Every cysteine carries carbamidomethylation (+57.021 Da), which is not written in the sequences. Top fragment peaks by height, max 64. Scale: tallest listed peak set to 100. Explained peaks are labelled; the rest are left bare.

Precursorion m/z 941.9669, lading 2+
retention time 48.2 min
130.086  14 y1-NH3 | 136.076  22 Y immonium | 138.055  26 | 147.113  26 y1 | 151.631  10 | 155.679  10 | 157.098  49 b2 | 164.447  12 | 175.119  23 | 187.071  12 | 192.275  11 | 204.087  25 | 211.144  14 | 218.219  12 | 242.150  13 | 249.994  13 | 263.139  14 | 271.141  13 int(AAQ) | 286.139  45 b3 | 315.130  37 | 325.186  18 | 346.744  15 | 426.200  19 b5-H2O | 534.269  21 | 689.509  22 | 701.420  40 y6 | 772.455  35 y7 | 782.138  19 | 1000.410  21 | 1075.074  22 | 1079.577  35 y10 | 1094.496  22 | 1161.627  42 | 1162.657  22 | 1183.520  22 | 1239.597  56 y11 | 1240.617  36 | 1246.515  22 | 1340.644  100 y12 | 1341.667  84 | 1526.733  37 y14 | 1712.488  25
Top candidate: GVEASVTCGSYAAQEIIK
Assignment confidence: 0.99
Chemical formula: C80H131N21O29S | Calculated mass: 1881.9142 Da | Error: +2.7 ppm | Explained intensity: 43% | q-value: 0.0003 | Order taken from the database: G1-V2, S5-V6, G9-Y11, A13-I17

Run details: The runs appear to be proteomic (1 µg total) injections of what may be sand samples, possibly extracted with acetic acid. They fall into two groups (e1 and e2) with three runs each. The digest was prepared with trypsin. Fragmentation technique: HCD.